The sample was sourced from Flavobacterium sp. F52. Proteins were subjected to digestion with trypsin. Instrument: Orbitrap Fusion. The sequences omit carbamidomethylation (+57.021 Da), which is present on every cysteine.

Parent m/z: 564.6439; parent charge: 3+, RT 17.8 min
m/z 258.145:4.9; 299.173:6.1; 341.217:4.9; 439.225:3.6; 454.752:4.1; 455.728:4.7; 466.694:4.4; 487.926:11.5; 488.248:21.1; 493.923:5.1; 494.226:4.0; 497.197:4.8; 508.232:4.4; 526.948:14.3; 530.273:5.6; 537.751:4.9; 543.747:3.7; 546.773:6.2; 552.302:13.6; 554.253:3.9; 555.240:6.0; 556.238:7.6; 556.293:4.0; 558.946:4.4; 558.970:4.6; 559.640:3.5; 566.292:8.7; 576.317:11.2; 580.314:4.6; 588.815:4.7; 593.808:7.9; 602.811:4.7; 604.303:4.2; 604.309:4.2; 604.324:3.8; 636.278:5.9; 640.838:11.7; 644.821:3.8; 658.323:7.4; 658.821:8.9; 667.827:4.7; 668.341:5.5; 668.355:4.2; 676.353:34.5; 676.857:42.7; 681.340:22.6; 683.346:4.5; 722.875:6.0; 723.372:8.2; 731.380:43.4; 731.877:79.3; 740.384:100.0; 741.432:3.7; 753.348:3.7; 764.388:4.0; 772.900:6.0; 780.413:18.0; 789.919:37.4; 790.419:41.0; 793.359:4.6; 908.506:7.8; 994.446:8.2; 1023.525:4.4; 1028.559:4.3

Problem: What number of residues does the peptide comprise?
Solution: 14 amino acid residues.

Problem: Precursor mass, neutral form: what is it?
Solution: In daltons, 1690.910, from (m/z − 1.00728) × 3.

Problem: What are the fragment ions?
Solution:
552.302  y4+
681.340  y5+
780.413  y6+
908.506  y7+
454.752  y7++
1023.525  y8+
576.317  y9++
640.838  y10++
676.353  y11++
740.384  y12++
493.923  y12+++
789.919  y13++
526.948  y13+++
341.217  b3+
258.145  y2-H2O+
731.380  y12-H2O++
731.877  y12-NH3++
558.970  p-NH3+++
299.173  internal VQA
676.857  y11++ M+1
790.419  y13++ M+1

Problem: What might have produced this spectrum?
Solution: LVQAEKDKVEYLEK - high, 99%